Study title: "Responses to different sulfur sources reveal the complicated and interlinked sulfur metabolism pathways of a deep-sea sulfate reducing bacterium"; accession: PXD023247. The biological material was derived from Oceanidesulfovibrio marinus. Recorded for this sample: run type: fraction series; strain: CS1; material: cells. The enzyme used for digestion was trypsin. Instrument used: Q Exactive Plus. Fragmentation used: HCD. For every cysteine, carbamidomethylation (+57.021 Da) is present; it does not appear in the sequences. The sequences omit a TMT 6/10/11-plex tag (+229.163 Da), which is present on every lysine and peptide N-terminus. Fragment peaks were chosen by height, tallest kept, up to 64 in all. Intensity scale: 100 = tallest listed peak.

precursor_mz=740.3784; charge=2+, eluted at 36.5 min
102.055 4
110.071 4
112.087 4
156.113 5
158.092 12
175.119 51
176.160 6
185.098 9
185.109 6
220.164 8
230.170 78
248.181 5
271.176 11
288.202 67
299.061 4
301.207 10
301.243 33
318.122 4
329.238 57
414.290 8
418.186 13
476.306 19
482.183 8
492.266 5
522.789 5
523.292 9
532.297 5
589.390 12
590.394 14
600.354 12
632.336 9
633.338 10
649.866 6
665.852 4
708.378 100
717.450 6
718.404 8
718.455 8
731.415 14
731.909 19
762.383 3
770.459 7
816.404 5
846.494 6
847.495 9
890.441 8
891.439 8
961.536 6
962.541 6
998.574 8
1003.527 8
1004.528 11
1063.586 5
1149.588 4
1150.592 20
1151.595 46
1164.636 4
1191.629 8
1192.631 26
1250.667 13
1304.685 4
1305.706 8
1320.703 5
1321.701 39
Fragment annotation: 175.119: y1 | 482.183: y3 | 301.207: b1 | 414.290: b2 | 600.354: b4 | 770.459: b6 | 998.574: b8 | 158.092: y1-NH3 | 318.122: y2-NH3 | 418.186: y3-CH4SO | 816.404: y7-CH4SO | 708.378: prec-CH4SO++ | 112.087: imm R-NH3 | 230.170: whole tag
Top hit: ALADAVLDM[Oxidation]CR
Probability: 90%
Chemical formula: C58[13C]4H107N16[15N]O20S2; Measured neutral mass: 1478.742 Da
Probable second peptide in the scan: VFLQENTELR, 2+, precursor 739.42. Ions: 288.202: y2 | 476.306: b2 | 589.390: b3 | 632.336: y5 | 717.450: b4 | 846.494: b5 | 1149.588: y9